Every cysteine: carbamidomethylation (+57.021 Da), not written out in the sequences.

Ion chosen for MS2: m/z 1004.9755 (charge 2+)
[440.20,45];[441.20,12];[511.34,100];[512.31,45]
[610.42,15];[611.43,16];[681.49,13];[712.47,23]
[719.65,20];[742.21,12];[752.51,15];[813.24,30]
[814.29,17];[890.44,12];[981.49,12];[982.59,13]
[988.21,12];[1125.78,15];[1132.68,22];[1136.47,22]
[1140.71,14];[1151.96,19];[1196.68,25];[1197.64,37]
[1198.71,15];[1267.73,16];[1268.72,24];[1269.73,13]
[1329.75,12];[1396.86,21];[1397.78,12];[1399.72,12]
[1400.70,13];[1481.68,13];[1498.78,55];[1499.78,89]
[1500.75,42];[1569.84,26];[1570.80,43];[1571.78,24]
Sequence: DAGVAEAGAAGEEEAAVAPAPR, probable
Modified residues: none | Molecular formula: C83H133N25O33 | Calculated mass: 2007.9498 Da | Precursor mass error: -6.6 ppm | Matched intensity: 40% | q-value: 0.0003 | From protein: Uncharacterized protein (CHLRE_10g432400v5, A0A2K3D9Y3) | Residues: 829-850 | Protein's organism: Chlamydomonas reinhardtii | Measured neutral mass: 2007.936 Da
Fragment assignments: 440.20 y_4, 511.34 y_5, 610.42 y_6, 681.49 y_7, 752.51 y_8, 1196.68 y_12, 1267.73 y_13, 1399.72 b_16, 1498.78 b_17, 1569.84 b_18, 981.49 b_12-18, 441.20 y_4 M+1, 512.31 y_5 M+1, 1400.70 b_16 M+1

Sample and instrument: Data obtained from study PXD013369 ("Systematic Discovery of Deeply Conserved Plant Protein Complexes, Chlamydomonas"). Taxonomy: Chlamydomonas reinhardtii. Conditions of this sample: run type: fraction series; strain: UTEX 2337 (cell wall-less); material: whole cells; extract: nuclear extract (CelLytic PN kit); method: size exclusion fractionation (BioSep-SEC-s4000), Orbitrap Fusion; fraction: 34. Digestion enzyme: trypsin. The fragment scans are low resolution (about ±0.5 m/z).